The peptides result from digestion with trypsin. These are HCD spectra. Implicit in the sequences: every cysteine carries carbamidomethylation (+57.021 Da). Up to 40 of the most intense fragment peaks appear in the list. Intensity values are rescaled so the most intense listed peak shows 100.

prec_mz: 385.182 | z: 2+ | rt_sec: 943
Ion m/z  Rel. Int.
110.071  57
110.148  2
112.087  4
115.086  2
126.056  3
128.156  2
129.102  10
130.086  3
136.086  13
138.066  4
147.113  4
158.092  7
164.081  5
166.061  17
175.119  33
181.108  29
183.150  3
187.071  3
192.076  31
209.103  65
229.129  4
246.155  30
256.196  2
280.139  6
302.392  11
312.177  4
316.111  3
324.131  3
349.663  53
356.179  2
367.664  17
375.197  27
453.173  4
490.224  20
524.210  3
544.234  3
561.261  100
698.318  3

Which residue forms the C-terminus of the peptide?
Arginine, R.

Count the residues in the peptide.
Residue count: 7.

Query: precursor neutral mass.
From (m/z − 1.00728) × 2 we get 768.349 Da.

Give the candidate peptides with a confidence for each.
AHADEAR (confidence 99%)

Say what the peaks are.
- 110.071: immonium H
- 112.087: immonium R-NH3
- 158.092: y1-NH3
- 175.119: y1
- 181.108: a2
- 187.071: AD internal
- 209.103: b2
- 229.129: y2-NH3
- 246.155: y2
- 280.139: b3
- 316.111: ADE internal
- 324.131: HAD internal
- 349.663: y6 2+
- 375.197: y3
- 453.173: HADE internal
- 490.224: y4
- 524.210: b5
- 544.234: y5-NH3
- 561.261: y5
- 698.318: y6